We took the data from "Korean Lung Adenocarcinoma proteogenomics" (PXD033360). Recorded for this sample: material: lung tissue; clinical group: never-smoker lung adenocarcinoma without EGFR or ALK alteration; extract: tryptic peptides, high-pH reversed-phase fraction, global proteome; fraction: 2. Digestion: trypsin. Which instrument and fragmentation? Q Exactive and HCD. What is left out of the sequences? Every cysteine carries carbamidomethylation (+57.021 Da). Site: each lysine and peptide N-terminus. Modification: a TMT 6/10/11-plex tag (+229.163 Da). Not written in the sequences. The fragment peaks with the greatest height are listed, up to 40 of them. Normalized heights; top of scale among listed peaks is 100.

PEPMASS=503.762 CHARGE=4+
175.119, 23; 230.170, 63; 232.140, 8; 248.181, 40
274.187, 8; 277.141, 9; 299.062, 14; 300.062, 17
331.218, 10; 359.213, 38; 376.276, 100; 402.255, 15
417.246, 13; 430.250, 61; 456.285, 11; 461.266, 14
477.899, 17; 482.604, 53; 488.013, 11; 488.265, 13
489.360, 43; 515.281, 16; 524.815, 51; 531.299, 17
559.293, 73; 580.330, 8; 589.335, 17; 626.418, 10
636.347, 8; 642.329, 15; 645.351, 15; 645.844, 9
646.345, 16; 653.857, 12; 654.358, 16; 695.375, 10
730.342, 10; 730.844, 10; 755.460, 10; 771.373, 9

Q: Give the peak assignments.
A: 230.170 (cleaved tag), 331.218 (a_1), 359.213 (b_1), 376.276 (y_1), 402.255 (a_2), 430.250 (b_2), 456.285 (y_5 2+), 489.360 (y_2), 524.815 (y_6 2+), 531.299 (a_3), 559.293 (b_3), 580.330 (y_7-H2O 2+), 589.335 (y_7 2+), 626.418 (y_3), 642.329 (b_4-CH4SO), 653.857 (y_8 2+), 654.358 (y_8 2+ 13C), 755.460 (y_4), 771.373 (b_5-CH4SO)

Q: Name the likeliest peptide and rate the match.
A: EAEM(ox)EEHREHIK - 99%

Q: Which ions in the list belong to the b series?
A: b1, b2 and b3.

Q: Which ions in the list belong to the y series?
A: y1, y2, y3, y4, y5, y6, y7 and y8.